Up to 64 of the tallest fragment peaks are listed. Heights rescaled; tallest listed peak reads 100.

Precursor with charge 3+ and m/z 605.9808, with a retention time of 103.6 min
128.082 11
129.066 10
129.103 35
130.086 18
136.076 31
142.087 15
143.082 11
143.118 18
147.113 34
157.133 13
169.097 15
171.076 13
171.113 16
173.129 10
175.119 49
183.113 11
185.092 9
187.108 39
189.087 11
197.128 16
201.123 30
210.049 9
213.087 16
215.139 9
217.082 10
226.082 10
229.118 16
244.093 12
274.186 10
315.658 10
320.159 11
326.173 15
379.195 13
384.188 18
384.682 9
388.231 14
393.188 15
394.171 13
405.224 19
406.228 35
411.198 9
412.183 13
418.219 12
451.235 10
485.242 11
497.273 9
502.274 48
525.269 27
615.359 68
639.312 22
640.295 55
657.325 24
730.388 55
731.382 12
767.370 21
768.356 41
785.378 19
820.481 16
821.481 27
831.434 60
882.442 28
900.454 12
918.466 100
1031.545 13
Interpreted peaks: 171.076 internal ST-H2O | 173.129 internal IS-CO | 175.119 y1+ | 183.113 internal IS-H2O | 189.087 internal ST | 201.123 internal IS | 217.082 internal TD | 226.082 b2-NH3+ | 229.118 internal LD | 244.093 internal DQ | 274.186 y2+ | 320.159 b5-H2O++ | 384.188 b6-H2O++ | 384.682 b6-NH3++ | 388.231 y3+ | 411.198 b3-H2O+ | 412.183 b3-NH3+ | 485.242 y4-NH3+ | 502.274 y4+ | 525.269 b4-NH3+ | 615.359 y5+ | 639.312 b5-H2O+ | 640.295 b5-NH3+ | 657.325 b5+ | 730.388 y6+ | 767.370 b6-H2O+ | 768.356 b6-NH3+ | 785.378 b6+ | 831.434 y7+ | 900.454 y8-H2O+ | 918.466 y8+ | 1031.545 y9+
Candidate: QNK[Carboxymethyl]LDQISTDLNNVR
How sure: likely, 75%
Precursor neutral mass: 1814.921 Da

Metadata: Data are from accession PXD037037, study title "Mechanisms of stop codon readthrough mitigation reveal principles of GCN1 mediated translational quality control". Organisms in this study: Caenorhabditis elegans and Homo sapiens. Cleaved with trypsin. Spectra from Q Exactive HF, fragmentation method HCD.